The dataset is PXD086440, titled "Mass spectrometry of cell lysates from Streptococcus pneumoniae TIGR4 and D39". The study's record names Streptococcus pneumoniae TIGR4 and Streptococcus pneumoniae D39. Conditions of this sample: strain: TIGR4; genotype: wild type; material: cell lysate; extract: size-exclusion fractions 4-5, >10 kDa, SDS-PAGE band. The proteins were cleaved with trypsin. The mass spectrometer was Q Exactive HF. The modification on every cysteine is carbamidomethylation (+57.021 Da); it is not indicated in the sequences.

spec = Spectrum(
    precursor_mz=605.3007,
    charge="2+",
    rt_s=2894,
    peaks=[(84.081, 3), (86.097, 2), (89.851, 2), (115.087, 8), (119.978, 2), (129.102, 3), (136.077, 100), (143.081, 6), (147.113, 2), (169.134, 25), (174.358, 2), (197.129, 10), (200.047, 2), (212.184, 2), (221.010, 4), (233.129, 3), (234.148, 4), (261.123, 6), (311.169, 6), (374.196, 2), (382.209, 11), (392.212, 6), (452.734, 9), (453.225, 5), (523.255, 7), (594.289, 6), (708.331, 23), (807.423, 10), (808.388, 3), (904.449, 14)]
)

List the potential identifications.
AAYPVNAMGTSK (prob. 99%)

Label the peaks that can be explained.
136.077 [immonium Y] | 169.134 [internal PV-28] | 708.331 [y7] | 904.449 [y9] | 382.209 [internal PVNA] | 197.129 [internal PV] | 452.734 [y9^2] | 115.087 [a2] | 523.255 [y5] | 594.289 [y6] | 311.169 [internal PVN] | 392.212 [y4] | 143.081 [b2] | 261.123 [internal YP] | 234.148 [y2] | 233.129 [internal YP-28] | 129.102 [y1-18] | 84.081 [immonium K-17] | 147.113 [y1] | 374.196 [y4-18]